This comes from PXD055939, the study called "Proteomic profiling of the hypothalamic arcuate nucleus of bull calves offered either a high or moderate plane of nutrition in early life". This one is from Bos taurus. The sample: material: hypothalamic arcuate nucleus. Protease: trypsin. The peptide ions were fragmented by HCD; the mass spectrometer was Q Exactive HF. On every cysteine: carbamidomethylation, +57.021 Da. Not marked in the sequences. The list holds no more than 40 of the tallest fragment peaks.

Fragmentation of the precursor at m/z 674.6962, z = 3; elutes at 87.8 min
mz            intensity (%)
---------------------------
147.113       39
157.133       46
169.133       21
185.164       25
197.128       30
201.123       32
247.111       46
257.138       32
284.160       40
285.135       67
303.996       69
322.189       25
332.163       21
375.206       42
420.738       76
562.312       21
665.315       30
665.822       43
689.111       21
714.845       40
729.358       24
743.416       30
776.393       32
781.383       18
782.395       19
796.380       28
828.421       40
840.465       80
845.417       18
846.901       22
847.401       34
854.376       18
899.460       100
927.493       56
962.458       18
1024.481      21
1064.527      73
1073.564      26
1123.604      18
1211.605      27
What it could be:
1) KDEWGLVAPVSPGPLTPMK (confidence 90%)
Elemental formula: C93H148N22O26S
Mass error: +0.6 ppm
Share of listed intensity explained: 38%
Bonds covered: 8 of 18
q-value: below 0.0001
Taxon: Bos taurus
Precursor neutral mass: 2021.067 Da
Residues the ladder does not order: K1-L6, P9-V10, G13-T16, P17-M18
Peak assignments: 899.460: b8, 840.465: y8, 420.738: y8(2+), 927.493: y9, 375.206: y3, 828.421: b7, 284.160: int PVS, 147.113: y1, 743.416: y7, 729.358: b6, 562.312: y11(2+), 1123.604: y11